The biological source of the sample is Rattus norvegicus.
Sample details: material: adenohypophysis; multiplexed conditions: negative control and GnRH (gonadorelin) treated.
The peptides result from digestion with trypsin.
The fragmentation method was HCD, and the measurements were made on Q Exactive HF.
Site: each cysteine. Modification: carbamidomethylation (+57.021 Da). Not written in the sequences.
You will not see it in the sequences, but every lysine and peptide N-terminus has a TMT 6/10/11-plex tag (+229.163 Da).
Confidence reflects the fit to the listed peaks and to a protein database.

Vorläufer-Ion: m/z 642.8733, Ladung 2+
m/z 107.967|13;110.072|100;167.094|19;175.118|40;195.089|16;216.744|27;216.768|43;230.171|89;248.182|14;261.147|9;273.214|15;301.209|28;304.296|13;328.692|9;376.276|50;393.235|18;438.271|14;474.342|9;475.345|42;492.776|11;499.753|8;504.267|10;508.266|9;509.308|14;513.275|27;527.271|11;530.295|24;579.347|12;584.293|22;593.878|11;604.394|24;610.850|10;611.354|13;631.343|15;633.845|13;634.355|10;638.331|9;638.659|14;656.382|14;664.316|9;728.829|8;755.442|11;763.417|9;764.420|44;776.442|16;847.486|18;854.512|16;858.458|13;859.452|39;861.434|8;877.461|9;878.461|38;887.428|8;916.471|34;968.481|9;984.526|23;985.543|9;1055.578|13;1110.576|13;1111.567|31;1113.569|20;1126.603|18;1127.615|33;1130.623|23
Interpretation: AHAFVVQQR
P(correct): 0.99
Modifications: only the fixed ones | Elemental formula: C55[13C]4H94N17[15N]O14 | Calculated monoisotopic mass: 1283.7301 Da | Intensity explained: 36% | Bonds covered: 7 of 8 | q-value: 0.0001 | Species: Rattus norvegicus | Observed mass: 1283.732 Da
Labelled peaks:
175.118 y1
530.295 y4
776.442 y6
847.486 y7
984.526 y8
492.776 y8^2+
301.209 b1
438.271 b2
509.308 b3
656.382 b4
328.692 b4^2+
755.442 b5
854.512 b6
513.275 y4-NH3
273.214 a1
634.355 p-NH3^2+
110.072 imm. H
230.171 cleaved tag